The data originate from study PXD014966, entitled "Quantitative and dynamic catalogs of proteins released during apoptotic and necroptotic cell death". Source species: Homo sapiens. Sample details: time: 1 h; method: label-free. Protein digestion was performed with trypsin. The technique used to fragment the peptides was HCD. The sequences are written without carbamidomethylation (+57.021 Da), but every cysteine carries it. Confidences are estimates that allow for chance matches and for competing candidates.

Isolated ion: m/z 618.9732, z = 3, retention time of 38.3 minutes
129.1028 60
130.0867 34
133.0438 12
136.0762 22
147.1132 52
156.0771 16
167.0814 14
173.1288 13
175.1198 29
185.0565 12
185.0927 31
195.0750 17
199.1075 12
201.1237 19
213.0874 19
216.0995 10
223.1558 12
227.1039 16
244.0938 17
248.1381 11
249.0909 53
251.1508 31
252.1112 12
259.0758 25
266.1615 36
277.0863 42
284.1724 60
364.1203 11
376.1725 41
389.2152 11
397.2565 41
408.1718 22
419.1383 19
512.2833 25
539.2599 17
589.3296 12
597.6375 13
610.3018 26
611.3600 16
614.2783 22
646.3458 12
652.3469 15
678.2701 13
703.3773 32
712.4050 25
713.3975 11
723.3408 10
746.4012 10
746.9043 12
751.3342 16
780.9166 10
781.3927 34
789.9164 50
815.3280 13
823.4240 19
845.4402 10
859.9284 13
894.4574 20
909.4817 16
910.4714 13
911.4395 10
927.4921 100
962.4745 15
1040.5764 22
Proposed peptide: M[Oxidation]ESSINHISQTVDIHK
Confidence in the match: secure, 99%
Mods: oxidation on M1 | Formula: C77H127N23O28S | Error: +1.9 ppm | Matched intensity: 62% | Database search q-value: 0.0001 | Observed mass: 1853.898 Da
Peaks accounted for:
| m/z | ion |
|---|---|
| 129.1028 | y1-H2O |
| 130.0867 | y1-NH3 |
| 147.1132 | y1 |
| 173.1288 | int. SI-CO |
| 201.1237 | int. SI |
| 213.0874 | b2-CH4SO |
| 216.0995 | int. SQ |
| 223.1558 | int. HI-CO |
| 249.0909 | a2 |
| 251.1508 | int. HI |
| 252.1112 | int. NH |
| 259.0758 | b2-H2O |
| 266.1615 | y2-H2O |
| 277.0863 | b2 |
| 284.1724 | y2 |
| 364.1203 | b3 |
| 397.2565 | y3 |
| 408.1718 | b7++ |
| 512.2833 | y4 |
| 597.6375 | parent-CH4SO+++ |
| 614.2783 | b6-CH4SO |
| 646.3458 | y11++ |
| 712.4050 | y6 |
| 746.4012 | y13++ |
| 746.9043 | y13++ 13C |
| 751.3342 | b7-CH4SO |
| 780.9166 | y14-H2O++ |
| 789.9164 | y14++ |
| 845.4402 | y15-H2O++ |
| 909.4817 | y8-H2O |
| 910.4714 | y8-NH3 |
| 927.4921 | y8 |
| 1040.5764 | y9 |